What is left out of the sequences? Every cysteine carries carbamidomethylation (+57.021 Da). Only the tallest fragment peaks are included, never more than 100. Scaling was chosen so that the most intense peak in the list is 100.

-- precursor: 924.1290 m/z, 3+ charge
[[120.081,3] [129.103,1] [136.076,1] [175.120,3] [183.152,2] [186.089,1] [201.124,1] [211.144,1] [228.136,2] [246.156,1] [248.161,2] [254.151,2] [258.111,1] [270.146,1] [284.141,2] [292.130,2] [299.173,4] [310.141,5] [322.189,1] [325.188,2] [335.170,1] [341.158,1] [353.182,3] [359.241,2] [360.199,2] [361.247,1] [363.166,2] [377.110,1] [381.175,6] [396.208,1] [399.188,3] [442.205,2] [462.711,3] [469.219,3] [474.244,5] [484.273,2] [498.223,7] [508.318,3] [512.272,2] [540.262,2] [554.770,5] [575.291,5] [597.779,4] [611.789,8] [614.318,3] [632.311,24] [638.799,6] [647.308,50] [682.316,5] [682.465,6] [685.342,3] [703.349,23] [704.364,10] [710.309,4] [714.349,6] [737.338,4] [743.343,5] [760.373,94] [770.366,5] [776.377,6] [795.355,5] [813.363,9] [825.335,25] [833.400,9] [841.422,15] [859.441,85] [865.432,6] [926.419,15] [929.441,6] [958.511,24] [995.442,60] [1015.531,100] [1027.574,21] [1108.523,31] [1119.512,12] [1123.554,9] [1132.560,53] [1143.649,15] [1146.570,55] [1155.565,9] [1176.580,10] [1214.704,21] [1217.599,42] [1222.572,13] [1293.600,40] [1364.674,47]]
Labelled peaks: immonium F = 120.081, y1 = 175.120, internal NA = 186.089, b2 = 201.124, internal LN = 228.136, y2 = 246.156, internal ADA = 258.111, internal ALN = 299.173, y3 = 360.199, b9++ = 462.711, y4 = 474.244, b10++ = 498.223, b11++ = 554.770, y5 = 575.291, b12++ = 611.789, y6 = 632.311, b13-NH3++ = 638.799, b13++ = 647.308, a7 = 682.316, y7-H2O = 685.342, y7 = 703.349, b7 = 710.309, y8-NH3 = 743.343, y8 = 760.373, b8 = 825.335, y9-H2O = 841.422, y9 = 859.441, y10 = 958.511, b10 = 995.442, y11 = 1015.531, b11 = 1108.523, y12 = 1146.570, y13 = 1217.599, b12 = 1222.572, b13 = 1293.600, y14 = 1364.674
Ranking: {"LSHDADADVALNAIFAMGVVGAGTNNAR": "firm, 99%"}
PTMs: none; Formula: C117H188N36O40S; Monoisotopic mass: 2769.3504 Da; Mass error: +5.3 ppm; Backbone bonds with an ion: 22 of 27; Measured neutral mass: 2769.365 Da

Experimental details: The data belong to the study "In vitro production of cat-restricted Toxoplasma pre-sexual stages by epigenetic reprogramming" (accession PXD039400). Organisms in this study: Homo sapiens and Toxoplasma gondii RH. Conditions of this sample: strain: RH AP2XII-1 mAID / AP2XI-2 mAID; material: infected human foreskin fibroblast cells; genotype: AP2XII-1 and AP2XI-2 conditional double knockdown (auxin-inducible degron); treatment: indole-3-acetic acid (AP2 depletion); time: 48 h; medium: DMEM with 10% fetal bovine serum. The peptides result from digestion with trypsin. Mass spectrometer: Q Exactive HF.